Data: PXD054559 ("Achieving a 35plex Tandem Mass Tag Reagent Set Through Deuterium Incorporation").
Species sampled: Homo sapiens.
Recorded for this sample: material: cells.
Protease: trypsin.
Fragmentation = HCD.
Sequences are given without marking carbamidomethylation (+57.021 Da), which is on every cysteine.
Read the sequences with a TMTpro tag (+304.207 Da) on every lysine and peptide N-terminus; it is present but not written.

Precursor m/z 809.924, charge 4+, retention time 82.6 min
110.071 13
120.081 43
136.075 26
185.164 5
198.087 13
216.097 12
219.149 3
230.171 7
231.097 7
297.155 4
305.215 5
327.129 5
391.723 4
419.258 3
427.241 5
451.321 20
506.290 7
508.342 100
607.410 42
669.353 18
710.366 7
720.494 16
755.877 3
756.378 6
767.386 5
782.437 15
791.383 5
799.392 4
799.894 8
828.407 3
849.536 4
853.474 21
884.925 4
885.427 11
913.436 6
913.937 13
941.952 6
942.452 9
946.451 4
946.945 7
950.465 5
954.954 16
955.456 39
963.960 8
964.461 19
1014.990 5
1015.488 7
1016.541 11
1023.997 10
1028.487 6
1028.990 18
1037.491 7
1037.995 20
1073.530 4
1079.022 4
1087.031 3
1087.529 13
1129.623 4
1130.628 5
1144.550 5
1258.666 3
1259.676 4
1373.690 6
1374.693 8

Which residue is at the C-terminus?
It is lysine (K).

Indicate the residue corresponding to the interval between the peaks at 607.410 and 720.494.
The gap equals 113.084 and corresponds to leucine or isoleucine (L/I), which has a residue mass of 113.084.

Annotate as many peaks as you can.
y1	451.321
y2	508.342
y3	607.410
y4	720.494
y5	849.536
b1	419.258
b2	506.290
b3	669.353
b4	782.437
b5	853.474
b6	1016.541
b7	1129.623
b8	1258.666
b9	1373.690
b10^2	755.877
b11^2	799.392
b13^2	884.925
b14^2	913.436
b15^2	963.960
b16^2	1037.491
b17^2	1087.031
b15-H2O^2	954.954
b15-NH3^2	955.456
b16-H2O^2	1028.487
b16-NH3^2	1028.990
internal NT-H2O	198.087
internal NT	216.097
internal TE	231.097
H immonium	110.071
F immonium	120.081
Y immonium	136.075
whole tag	305.215
b10^2 M+1	756.378
b7 M+1	1130.628
b8 M+1	1259.676
b9 M+1	1374.693

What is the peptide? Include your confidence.
NSYIAYIEDHSGNGTFVNTELVGK 0.99

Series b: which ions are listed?
b1, b2, b3, b4, b5, b6, b7, b8, b9, b10, b11, b13, b14, b15, b16 and b17.

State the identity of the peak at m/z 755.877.
m/z: 755.877 | Ion: b10^2 | Description: the first 10 residues (NSYIAYIEDH), charge 2+